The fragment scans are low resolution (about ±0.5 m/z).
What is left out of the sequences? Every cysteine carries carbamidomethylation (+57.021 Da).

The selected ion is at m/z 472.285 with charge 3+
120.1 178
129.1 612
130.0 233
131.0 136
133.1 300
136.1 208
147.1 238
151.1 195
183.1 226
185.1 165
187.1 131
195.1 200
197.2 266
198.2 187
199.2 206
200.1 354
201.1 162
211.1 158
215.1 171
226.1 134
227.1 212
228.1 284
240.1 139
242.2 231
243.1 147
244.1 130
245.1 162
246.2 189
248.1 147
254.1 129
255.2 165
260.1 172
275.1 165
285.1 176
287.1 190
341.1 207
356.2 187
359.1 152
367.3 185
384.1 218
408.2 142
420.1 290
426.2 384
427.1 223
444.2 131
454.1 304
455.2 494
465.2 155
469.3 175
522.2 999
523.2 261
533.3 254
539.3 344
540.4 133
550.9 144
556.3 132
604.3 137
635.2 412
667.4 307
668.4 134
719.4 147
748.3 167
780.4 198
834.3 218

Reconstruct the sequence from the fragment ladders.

The precursor m/z of 472.285 at charge 3+ translates to a neutral mass of 1413.833 Da.

y series (read from the C-terminus; start 19.018, water plus a proton):
y1 147.1: +128.1 = K/Q
y2 248.1: +101.0 = T
y3 408.2: +160.1 = C(+57.02)
y4 465.2: +57.0 = G
y5 522.2: +57.0 = G
y7 748.3: +226.1 = a gap (could be E + P, or L/I + L/I, in either order)
Gap between the last y ion and the whole peptide (MH+): 666.5 = an unassigned stretch

b ions, from the N-terminus, starting at a proton (1.007):
b2 200.1: +199.1 = a gap (could be A + K/Q, in either order)
b4 426.2: +226.1 = a gap (could be E + P, or L/I + L/I, in either order)
b5 539.3: +113.1 = L/I
b6 667.4: +128.1 = K/Q
b7 780.4: +113.0 = L/I

Given the precursor mass, the b ion at 780.4 and the y ion at 522.2 break bonds that are 113.2 apart: L/I

Combined: (199.1 Da)(226.1 Da)L(K/Q)LLGGCT(K/Q). These steps give only the mass of each gap. Each L may be isoleucine.

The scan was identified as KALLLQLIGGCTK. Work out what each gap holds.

199.1: KA, 199.132 by calculation
226.1: LL, 226.168 by calculation
Its calculated mass is 1413.838 Da, and the precursor gives 1413.833.

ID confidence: 99%
Peak labels:
147.1: y1
248.1: y2
408.2: y3
465.2: y4
522.2: y5
748.3: y7
200.1: b2
426.2: b4
539.3: b5
667.4: b6
780.4: b7
129.1: y1-H2O
285.1: a3
635.2: y6 or b12++
523.2: y5 isotope
540.4: b5 isotope
668.4: b6 isotope